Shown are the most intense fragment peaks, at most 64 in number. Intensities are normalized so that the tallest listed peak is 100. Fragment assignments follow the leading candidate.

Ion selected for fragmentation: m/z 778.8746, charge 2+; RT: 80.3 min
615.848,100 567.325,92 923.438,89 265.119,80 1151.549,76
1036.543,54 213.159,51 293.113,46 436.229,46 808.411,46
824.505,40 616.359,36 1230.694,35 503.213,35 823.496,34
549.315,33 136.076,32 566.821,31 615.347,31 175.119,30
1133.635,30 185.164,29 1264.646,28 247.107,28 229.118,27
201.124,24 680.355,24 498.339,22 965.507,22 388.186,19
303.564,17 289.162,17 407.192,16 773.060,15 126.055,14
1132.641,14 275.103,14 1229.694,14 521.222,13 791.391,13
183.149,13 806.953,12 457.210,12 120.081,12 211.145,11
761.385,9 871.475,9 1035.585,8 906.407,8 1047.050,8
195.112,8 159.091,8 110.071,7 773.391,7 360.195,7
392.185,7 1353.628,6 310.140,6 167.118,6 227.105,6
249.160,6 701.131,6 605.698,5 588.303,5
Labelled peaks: 175.119 (y1), 289.162 (y2), 436.229 (y3), 549.315 (y4), 680.355 (y5), 808.411 (y6), 923.438 (y7), 1151.549 (y9), 1264.646 (y10), 293.113 (b2), 521.222 (b4), 791.391 (y6-NH3), 906.407 (y7-NH3), 275.103 (b2-H2O), 388.186 (b3-H2O), 503.213 (b4-H2O), 265.119 (a2), 201.124 (LD-CO internal), 229.118 (LD internal), 120.081 (imm F), 136.076 (imm Y)
Peptide: EYLDIDQMIFNR, firm
Modified residues: none
Molecular formula: C69H105N17O22S
Calculated monoisotopic mass: 1555.7341 Da
Mass error: +0.4 ppm
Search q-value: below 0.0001
Measured neutral mass: 1555.735 Da
Order not fixed by the main ion series: E1-Y2
Probable second peptide in the scan: LVLPPPDPLDLPLR (2+, m/z 777.97): 213.159 (b2), 498.339 (y4), 1035.585 (y9), 1132.641 (y10), 1229.694 (y11)

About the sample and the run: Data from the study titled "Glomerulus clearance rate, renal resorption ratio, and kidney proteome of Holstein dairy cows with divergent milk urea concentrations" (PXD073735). The sample was sourced from Bos taurus. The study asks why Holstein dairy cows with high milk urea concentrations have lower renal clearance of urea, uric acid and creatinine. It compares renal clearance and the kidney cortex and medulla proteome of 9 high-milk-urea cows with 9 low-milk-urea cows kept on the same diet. The sample: strain: German Holstein; material: kidney cortex and medulla; medium: total mixed ration, 15% crude protein. Proteolysis was carried out with trypsin. MS used: Q Exactive HF.